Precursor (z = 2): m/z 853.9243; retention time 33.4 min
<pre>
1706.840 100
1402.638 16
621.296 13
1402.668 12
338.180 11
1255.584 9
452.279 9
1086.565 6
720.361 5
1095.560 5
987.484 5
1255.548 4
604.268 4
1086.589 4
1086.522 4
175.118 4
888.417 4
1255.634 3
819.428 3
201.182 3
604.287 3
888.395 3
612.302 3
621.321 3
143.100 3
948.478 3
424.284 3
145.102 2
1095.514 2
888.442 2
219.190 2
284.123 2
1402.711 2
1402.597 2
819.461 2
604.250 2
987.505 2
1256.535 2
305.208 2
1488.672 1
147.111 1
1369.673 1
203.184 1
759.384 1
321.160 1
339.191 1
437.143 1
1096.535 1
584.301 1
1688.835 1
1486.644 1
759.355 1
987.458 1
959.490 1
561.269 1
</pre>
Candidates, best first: {"[+304.2054]-FC[+57.0215]FEVVPGEYR": 0.99}
Modified residues: an iTRAQ 8-plex tag on the N-terminus and carbamidomethylation on C2
Elemental formula: C72[13C]7H115N18[15N]O21S
Mass error: -5.9 ppm
Cleavages seen: 8 of 10
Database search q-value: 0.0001
Measured neutral mass: 1705.834 Da
Order not fixed by the main ion series: P7-E9
What each peak is: 175.118 (y1) | 284.123 (internal-PGE) | 321.160 (y2-NH3) | 338.180 (y2) | 424.284 (a1) | 452.279 (b1) | 604.268 (y5-NH3) | 612.302 (b2) | 621.296 (y5) | 720.361 (y6) | 759.384 (b3) | 819.428 (y7) | 888.417 (b4) | 948.478 (y8) | 959.490 (a5) | 987.484 (b5) | 1086.565 (b6) | 1095.560 (y9) | 1255.584 (y10) | 1369.673 (b9) | 1706.840 (parent)

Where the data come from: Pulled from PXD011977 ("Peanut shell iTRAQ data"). Taxon: Arachis hypogaea. Experimental condition: run type: fraction series; material: shell; extract: high-pH reversed-phase peptide fraction; itraq channels: mixed treatment conditions. Digestion protease: trypsin. Acquired on TripleTOF 5600.